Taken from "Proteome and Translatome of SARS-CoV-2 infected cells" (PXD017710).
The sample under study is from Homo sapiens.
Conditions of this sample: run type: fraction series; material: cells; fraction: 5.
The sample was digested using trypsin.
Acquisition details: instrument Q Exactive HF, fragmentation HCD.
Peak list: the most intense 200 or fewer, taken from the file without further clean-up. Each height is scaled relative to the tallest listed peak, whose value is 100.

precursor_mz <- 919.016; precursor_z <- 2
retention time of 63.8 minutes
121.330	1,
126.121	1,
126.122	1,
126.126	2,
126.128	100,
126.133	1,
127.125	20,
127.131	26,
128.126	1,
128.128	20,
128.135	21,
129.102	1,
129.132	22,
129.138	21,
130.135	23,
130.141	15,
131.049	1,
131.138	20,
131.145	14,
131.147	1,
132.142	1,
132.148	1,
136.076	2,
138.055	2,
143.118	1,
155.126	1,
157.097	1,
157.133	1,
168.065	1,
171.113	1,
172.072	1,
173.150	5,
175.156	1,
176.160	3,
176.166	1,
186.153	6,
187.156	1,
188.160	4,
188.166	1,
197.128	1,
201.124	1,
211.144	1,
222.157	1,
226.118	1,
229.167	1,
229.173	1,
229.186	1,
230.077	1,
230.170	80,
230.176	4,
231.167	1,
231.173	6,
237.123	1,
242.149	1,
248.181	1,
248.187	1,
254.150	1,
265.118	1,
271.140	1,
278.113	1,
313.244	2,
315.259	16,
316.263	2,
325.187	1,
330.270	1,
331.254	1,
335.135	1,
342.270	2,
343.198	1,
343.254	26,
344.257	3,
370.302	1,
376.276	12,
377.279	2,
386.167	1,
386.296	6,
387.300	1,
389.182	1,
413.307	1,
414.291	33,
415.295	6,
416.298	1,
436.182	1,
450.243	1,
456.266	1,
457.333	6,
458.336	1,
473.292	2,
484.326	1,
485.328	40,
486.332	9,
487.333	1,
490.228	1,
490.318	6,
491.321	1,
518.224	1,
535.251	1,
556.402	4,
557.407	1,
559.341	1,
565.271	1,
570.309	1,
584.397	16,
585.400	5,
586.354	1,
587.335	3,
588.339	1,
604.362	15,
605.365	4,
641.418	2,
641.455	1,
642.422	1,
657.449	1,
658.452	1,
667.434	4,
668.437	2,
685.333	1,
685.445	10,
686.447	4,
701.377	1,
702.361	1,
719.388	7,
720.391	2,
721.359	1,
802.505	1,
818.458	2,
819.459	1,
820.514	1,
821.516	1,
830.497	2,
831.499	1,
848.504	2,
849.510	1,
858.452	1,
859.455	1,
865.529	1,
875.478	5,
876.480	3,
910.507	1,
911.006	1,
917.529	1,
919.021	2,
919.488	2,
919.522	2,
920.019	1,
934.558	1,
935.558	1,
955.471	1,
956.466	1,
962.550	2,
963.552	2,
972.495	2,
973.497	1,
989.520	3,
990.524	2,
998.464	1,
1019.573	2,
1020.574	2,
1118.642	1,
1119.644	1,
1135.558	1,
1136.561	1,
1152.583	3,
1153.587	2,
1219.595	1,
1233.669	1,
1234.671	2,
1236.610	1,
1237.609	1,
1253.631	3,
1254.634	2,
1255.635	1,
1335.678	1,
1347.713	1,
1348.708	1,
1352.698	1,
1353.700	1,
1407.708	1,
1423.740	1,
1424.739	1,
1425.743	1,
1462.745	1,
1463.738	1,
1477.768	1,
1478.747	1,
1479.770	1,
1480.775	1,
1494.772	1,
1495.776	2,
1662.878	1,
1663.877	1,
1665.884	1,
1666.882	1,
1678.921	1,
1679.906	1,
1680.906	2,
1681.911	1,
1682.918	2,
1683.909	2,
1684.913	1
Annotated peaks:
| m/z | ion |
|---|---|
| 376.28 | y_1 +K[TMT6plex] |
| 490.32 | y_2 +N |
| 604.36 | y_3 +N |
| 719.39 | y_4 +D |
| 818.46 | y_5 +V |
| 875.48 | y_6 +G |
| 989.52 | y_7 +N |
| 1152.58 | y_8 +Y |
| 1253.63 | y_9 +T |
| 1352.70 | y_10 +V |
| 1423.74 | y_11 +A |
| 1494.77 | y_12 +A |
| 343.25 | b_1 +[TMT6plex]-L |
| 414.29 | b_2 +A |
| 485.33 | b_3 +A |
| 584.40 | b_4 +V |
| 685.45 | b_5 +T |
| 848.50 | b_6 +Y |
| 962.55 | b_7 +N |
| 1019.57 | b_8 +G |
| 1118.64 | b_9 +V |
| 1233.67 | b_10 +D |
| 1347.71 | b_11 +N |
| 473.29 | y_2-NH3 |
| 586.35 | y_3-H2O |
| 587.34 | y_3-NH3 |
| 701.38 | y_4-H2O |
| 702.36 | y_4-NH3 |
| 858.45 | y_6-NH3 |
| 972.50 | y_7-NH3 |
| 1135.56 | y_8-NH3 |
| 1236.61 | y_9-NH3 |
| 1335.68 | y_10-NH3 |
| 667.43 | b_5-H2O |
| 830.50 | b_6-H2O |
| 315.26 | a_1 |
| 386.30 | a_2 |
| 457.33 | a_3 |
| 556.40 | a_4 |
| 657.45 | a_5 |
| 820.51 | a_6 |
| 934.56 | a_7 |
| 910.51 | precursor-NH3++ |
| 919.02 | precursor++ |
| 129.10 | GV-CO internal |
| 143.12 | AV-CO internal |
| 157.10 | GV internal |
| 171.11 | AV internal |
| 172.07 | NG internal |
| 201.12 | VT internal |
| 230.08 | DN internal |
| 237.12 | TY-CO internal |
| 242.15 | AAV internal |
| 265.12 | TY internal |
| 271.14 | NGV internal |
| 278.11 | YN internal |
| 335.14 | YNG internal |
| 343.20 | AAVT internal |
| 386.17 | NGVD internal |
| 436.18 | TYNG internal |
| 136.08 | immonium Y |
| 230.17 | tag ion |
| 126.12 | tag reporter |
| 126.12 | tag reporter |
| 126.13 | tag reporter |
| 126.13 | tag reporter |
| 126.13 | tag reporter |
| 127.13 | tag reporter |
| 127.13 | tag reporter |
| 128.13 | tag reporter |
| 128.13 | tag reporter |
| 128.14 | tag reporter |
| 129.13 | tag reporter |
| 129.14 | tag reporter |
| 130.14 | tag reporter |
| 130.14 | tag reporter |
| 131.14 | tag reporter |
| 131.15 | tag reporter |
| 131.15 | tag reporter |
| 132.14 | tag reporter isotope |
| 132.15 | tag reporter isotope |
| 231.17 | tag ion isotope |
| 316.26 | a_1 isotope |
| 344.26 | b_1 isotope |
| 377.28 | y_1 isotope |
| 387.30 | a_2 isotope |
| 415.30 | b_2 isotope |
| 416.30 | b_2 2nd isotope |
| 458.34 | a_3 isotope |
| 486.33 | b_3 isotope |
| 487.33 | b_3 2nd isotope |
| 491.32 | y_2 isotope |
| 557.41 | a_4 isotope |
| 585.40 | b_4 isotope |
| 588.34 | y_3-NH3 isotope |
| 605.37 | y_3 isotope |
| 658.45 | a_5 isotope |
| 668.44 | b_5-H2O isotope |
| 686.45 | b_5 isotope |
| 720.39 | y_4 isotope |
| 819.46 | y_5 isotope |
| 821.52 | a_6 isotope |
| 831.50 | b_6-H2O isotope |
| 849.51 | b_6 isotope |
| 859.46 | y_6-NH3 isotope |
| 876.48 | y_6 isotope |
| 911.01 | precursor-NH3++ isotope |
| 919.52 | precursor++ isotope |
| 920.02 | precursor++ 2nd isotope |
| 963.55 | b_7 isotope |
| 973.50 | y_7-NH3 isotope |
| 990.52 | y_7 isotope |
| 1020.57 | b_8 isotope |
| 1119.64 | b_9 isotope |
| 1136.56 | y_8-NH3 isotope |
| 1153.59 | y_8 isotope |
| 1234.67 | b_10 isotope |
| 1237.61 | y_9-NH3 isotope |
| 1254.63 | y_9 isotope |
| 1255.64 | y_9 2nd isotope |
| 1348.71 | b_11 isotope |
| 1353.70 | y_10 isotope |
| 1424.74 | y_11 isotope |
| 1425.74 | y_11 2nd isotope |
Match: [TMT6plex]-LAAVTYNGVDNNK[TMT6plex] 99%
Calculated monoisotopic mass: 1836.0147 Da
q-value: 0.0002
Source protein: Septin-7 (SEPTIN7, Q16181)
Precursor neutral mass: 1836.017 Da
Residues the ladder does not order: none